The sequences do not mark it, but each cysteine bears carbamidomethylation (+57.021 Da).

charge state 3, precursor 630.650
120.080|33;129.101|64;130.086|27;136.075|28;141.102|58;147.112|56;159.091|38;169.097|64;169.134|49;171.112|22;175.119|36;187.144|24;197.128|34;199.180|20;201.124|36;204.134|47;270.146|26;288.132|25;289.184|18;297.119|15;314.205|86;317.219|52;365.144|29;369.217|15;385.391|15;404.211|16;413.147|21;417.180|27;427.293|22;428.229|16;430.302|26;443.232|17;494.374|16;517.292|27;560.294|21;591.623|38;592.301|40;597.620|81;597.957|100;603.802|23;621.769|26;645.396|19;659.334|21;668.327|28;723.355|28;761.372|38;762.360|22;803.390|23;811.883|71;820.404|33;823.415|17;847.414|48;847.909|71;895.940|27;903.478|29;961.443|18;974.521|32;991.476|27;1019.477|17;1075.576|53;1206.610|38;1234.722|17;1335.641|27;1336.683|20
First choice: VPATWEMTAEEKLDAAK
Posterior probability: 99%
Runners-up: none found
PTMs: none; Calculated mass: 1888.9241 Da; Bonds covered: 14 of 16; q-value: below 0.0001; Source protein: peptidylprolyl isomerase (fkb-6, O45418); Protein positions: 239-255
Annotation: 129.101 (y1-H2O), 130.086 (y1-NH3), 147.112 (y1), 159.091 (W immonium), 169.134 (a2), 197.128 (b2), 201.124 (y2-NH3), 270.146 (PAT internal), 289.184 (y3), 369.217 (b4), 404.211 (y4), 417.180 (TWE internal), 443.232 (y8-H2O++), 517.292 (y5), 603.802 (y11++), 645.396 (y6), 659.334 (y12-H2O++), 668.327 (y12++), 761.372 (y13++), 803.390 (y14-NH3++), 811.883 (y14++), 847.414 (y15++), 847.909 (y15++ 13C), 895.940 (y16++), 903.478 (y8), 974.521 (y9), 1075.576 (y10), 1206.610 (y11), 1335.641 (y12)

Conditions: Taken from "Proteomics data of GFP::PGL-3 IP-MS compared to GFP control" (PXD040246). Organism of origin: Caenorhabditis elegans. Sample conditions: material: embryos; treatment: heat stress (26 °C); extract: GFP-Trap immunoprecipitation. Protease for the digest: trypsin. The instrument was Orbitrap Exploris 480, and the fragmentation method was HCD.